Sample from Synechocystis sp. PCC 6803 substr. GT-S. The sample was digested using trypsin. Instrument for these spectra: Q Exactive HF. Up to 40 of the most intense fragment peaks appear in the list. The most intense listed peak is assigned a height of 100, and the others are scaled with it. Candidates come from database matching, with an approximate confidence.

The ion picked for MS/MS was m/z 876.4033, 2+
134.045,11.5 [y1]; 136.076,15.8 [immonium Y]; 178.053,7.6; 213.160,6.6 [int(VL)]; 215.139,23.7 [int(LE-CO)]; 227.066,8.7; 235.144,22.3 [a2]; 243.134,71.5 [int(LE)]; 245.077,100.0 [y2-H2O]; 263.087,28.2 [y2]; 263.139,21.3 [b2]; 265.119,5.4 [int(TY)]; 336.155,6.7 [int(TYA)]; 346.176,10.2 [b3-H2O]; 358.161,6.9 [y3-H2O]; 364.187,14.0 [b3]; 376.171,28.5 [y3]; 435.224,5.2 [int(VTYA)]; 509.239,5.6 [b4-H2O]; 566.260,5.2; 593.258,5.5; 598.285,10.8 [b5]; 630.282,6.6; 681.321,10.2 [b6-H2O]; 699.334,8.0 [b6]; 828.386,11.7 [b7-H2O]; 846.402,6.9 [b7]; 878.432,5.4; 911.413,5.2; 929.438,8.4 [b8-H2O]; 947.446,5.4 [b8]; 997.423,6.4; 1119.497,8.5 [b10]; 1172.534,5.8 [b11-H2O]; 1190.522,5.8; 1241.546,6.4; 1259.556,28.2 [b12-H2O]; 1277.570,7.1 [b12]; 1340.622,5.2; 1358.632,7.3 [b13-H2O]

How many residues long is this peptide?
Number of residues: 16.

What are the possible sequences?
YVTYATFTGDASVLED
Estimated probability: 0.99
Not ruled out: none in contention

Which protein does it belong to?
C-phycocyanin beta subunit (cpcB, Q54714), residues 92 to 107.

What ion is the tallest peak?
For m/z 245.077, the assignment is y2-H2O: the last 2 residues (ED), charge 1+ after loss of water.

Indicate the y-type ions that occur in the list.
y1, y2 and y3.

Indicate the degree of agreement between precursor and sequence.
m/z calculated: 876.4042. Resulting error: -1.0 ppm.